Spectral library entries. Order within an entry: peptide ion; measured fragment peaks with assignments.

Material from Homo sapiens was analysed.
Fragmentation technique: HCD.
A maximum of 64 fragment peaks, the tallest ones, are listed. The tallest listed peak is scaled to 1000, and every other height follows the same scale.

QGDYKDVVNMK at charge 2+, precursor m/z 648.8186
110.072 , 40; 120.082 , 125; 129.103 , 678 (y1-18); 130.087 , 223 (y1-17); 136.076 , 353 (imm. Y)
147.113 , 369 (y1); 159.092 , 84; 168.077 , 44 (b2-18); 169.062 , 37 (b2-17); 175.120 , 100
189.088 , 118; 192.077 , 39; 209.104 , 167; 214.119 , 73 (int(VN)); 217.083 , 102
244.130 , 38 (int(KD)); 278.154 , 291 (y2); 280.140 , 36; 283.105 , 167 (b3-18); 283.143 , 39
284.088 , 83 (b3-17); 292.166 , 38 (int(YK)); 301.115 , 109 (b3); 313.189 , 42 (int(VVN)); 331.198 , 128
371.241 , 126; 375.172 , 115 (y3-17); 391.072 , 39; 392.197 , 286 (y3); 410.150 , 241
417.233 , 35 (y7^2+); 419.158 , 86; 446.168 , 68 (b4-18); 491.266 , 169 (y4); 494.172 , 77
498.768 , 146 (y8^2+); 500.284 , 115; 521.178 , 152; 522.165 , 80; 539.194 , 140
584.791 , 39 (y10^2+); 590.334 , 237 (y5); 615.312 , 40; 631.301 , 82; 631.803 , 114
632.212 , 330; 639.814 , 479 (precursor-18^2+); 640.310 , 1000 (precursor-17^2+); 641.302 , 221; 646.332 , 123
671.277 , 71; 672.269 , 108; 689.296 , 80 (b6-18); 690.278 , 199 (b6-17); 705.362 , 451 (y6)
761.350 , 76; 788.353 , 62 (b7-18); 789.341 , 202 (b7-17); 833.458 , 169 (y7); 887.425 , 91 (b8-18)
888.426 , 132; 996.524 , 98 (y8); 1001.474 , 73 (b9-18); 1002.467 , 93
Match probability: 99%